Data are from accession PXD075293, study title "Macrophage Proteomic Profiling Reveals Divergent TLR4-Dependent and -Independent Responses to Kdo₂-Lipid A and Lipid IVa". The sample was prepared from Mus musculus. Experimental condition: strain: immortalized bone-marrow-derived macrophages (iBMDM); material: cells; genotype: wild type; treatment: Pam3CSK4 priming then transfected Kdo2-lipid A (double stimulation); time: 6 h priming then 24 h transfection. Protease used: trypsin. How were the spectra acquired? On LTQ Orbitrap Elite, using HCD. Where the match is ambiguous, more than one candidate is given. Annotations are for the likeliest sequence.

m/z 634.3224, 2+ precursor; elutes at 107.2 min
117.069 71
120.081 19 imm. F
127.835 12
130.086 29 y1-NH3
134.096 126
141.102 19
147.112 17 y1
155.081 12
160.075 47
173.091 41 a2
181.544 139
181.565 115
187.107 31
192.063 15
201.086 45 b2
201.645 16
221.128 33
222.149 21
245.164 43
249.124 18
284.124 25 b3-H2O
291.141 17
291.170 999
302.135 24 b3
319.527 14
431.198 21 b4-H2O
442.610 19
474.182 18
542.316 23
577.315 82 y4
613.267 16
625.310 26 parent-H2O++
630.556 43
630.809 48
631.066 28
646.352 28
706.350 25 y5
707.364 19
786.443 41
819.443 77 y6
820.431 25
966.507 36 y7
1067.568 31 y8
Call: AETFLEPWFK
Conf.: 99%
Calculated mass: 1266.6285 Da; Matched intensity: 20%; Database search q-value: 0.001; From protein: THUMP domain-containing protein 1 (Thumpd1, Q99J36); Taxon: Mus musculus; Neutral mass: 1266.630 Da; Order not fixed by the main ion series: A1-E2, P7-F9